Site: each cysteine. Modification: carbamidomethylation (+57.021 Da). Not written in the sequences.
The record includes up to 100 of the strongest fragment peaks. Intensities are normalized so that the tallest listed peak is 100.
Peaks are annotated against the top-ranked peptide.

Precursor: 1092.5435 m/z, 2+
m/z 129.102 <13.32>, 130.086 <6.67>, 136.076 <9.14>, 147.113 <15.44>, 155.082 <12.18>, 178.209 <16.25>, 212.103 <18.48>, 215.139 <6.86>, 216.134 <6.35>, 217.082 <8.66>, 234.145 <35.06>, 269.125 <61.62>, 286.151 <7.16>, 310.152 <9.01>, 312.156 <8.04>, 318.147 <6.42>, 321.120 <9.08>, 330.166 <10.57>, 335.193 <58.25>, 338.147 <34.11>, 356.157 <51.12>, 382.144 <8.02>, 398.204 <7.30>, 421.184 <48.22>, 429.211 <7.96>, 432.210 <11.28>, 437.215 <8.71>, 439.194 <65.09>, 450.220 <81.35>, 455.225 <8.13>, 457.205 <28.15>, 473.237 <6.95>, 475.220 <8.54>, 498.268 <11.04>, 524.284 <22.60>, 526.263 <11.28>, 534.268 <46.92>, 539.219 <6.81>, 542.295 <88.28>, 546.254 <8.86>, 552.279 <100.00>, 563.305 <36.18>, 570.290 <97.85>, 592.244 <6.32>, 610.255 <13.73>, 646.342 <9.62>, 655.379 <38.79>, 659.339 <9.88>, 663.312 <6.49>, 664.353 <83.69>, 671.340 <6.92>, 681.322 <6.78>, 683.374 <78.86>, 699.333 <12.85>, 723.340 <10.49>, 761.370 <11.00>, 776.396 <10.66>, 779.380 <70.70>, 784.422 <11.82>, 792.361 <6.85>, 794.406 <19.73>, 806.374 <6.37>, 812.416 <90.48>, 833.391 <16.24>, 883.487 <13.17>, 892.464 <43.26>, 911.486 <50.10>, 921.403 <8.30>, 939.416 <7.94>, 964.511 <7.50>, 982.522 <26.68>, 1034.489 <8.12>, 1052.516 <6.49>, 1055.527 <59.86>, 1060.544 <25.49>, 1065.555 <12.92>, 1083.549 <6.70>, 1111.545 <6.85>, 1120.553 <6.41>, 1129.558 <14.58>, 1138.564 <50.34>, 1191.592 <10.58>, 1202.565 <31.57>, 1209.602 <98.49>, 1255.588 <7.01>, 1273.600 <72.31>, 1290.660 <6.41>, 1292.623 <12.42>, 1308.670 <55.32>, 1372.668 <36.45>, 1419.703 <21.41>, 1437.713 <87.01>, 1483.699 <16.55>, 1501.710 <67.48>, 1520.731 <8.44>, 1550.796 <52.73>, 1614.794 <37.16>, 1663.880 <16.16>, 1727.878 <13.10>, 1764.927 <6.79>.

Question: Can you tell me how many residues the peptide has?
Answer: Peptide length = 21 residues.

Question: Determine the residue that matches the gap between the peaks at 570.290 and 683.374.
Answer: gap=113.084; residue=leucine or isoleucine (L/I); residue mass=113.084

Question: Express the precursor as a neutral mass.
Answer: First m/z − 1.00728, then × 2: 2183.072 Da.

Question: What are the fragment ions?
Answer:
147.11: y(1)+
234.15: y(2)+
335.19: y(3)+
450.22: y(4)+
563.31: y(5)+
664.35: y(6)+
779.38: y(7)+
892.46: y(8)+
1055.53: y(9)+
1202.57: y(10)+
1273.60: y(11)+
1372.67: y(12)+
1501.71: y(13)+
1614.79: y(14)+
1727.88: y(15)+
155.08: b(2)+
212.10: b(3)+
269.13: b(4)+
356.16: b(5)+
457.21: b(6)+
570.29: b(7)+
683.37: b(8)+
812.42: b(9)+
911.49: b(10)+
982.52: b(11)+
1129.56: b(12)+
1292.62: b(13)+
1520.73: b(15)+
129.10: y(1)-H2O+
130.09: y(1)-NH3+
216.13: y(2)-H2O+
432.21: y(4)-H2O+
646.34: y(6)-H2O+
761.37: y(7)-H2O+
1138.56: y(10)-CH4SO+
1209.60: y(11)-CH4SO+
1255.59: y(11)-H2O+
1308.67: y(12)-CH4SO+
1437.71: y(13)-CH4SO+
1483.70: y(13)-H2O+
1550.80: y(14)-CH4SO+
1663.88: y(15)-CH4SO+
1764.93: y(16)-CH4SO+
338.15: b(5)-H2O+
439.19: b(6)-H2O+
552.28: b(7)-H2O+
794.41: b(9)-H2O+
964.51: b(11)-H2O+
1065.56: b(12)-CH4SO+
1111.55: b(12)-H2O+
429.21: a(6)+
542.30: a(7)+
655.38: a(8)+
784.42: a(9)+
883.49: a(10)+
1060.54: precursor-CH4SO++
215.14: int TL
217.08: int DT
312.16: int LDT-H2O
318.15: int VAM(+15.99)
330.17: int LDT
382.14: int AM(+15.99)Y
539.22: int M(+15.99)YLD
136.08: immonium Y

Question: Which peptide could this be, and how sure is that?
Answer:
- PGGGSTLIEVAM(+15.99)YLDTIDTSK | secure

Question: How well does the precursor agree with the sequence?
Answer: By calculation the m/z is 1092.5407, which means an error of +2.6 ppm.

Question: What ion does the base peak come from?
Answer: What appears at m/z 552.279 is b(7)-H2O+, namely the first 7 residues (PGGGSTL), charge 1+ after loss of water.